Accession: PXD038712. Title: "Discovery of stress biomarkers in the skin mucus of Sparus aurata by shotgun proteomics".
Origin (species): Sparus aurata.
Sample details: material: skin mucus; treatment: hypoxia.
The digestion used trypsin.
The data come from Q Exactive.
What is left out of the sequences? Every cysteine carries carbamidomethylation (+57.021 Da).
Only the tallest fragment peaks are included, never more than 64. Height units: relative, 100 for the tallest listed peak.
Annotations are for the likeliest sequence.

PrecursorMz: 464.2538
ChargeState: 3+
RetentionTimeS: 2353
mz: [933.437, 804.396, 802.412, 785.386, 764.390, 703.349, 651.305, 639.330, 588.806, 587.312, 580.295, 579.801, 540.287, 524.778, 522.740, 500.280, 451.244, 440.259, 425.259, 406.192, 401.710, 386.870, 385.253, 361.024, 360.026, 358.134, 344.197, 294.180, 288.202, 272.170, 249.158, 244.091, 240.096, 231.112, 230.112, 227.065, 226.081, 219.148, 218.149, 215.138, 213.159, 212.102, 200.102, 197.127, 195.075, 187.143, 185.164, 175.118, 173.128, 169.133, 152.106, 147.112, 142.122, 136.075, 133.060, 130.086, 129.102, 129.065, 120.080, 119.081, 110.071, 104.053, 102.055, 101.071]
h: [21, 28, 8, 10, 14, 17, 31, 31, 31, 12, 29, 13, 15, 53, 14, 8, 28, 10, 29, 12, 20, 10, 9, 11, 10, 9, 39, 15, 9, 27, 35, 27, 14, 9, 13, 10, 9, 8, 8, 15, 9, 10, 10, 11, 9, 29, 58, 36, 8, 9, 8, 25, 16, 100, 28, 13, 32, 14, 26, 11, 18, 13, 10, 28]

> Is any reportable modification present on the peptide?
None.

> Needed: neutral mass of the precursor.
Take the m/z, subtract 1.00728, multiply what remains by 3, and you get 1389.740 Da.

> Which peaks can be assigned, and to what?
524.78 → y9++
344.20 → y6++
175.12 → y1
588.81 → y10++
639.33 → y11++
187.14 → a2
580.30 → y10-NH3++
451.24 → y8++
101.07 → Q immonium
272.17 → y2
120.08 → F immonium
401.71 → y7++
215.14 → b2
579.80 → y10-H2O++
197.13 → b2-H2O
785.39 → y7-NH3
802.41 → y7

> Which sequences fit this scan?
1. LTQFVDTTGRPR	near certain

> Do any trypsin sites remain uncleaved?
Missed cleavages: none.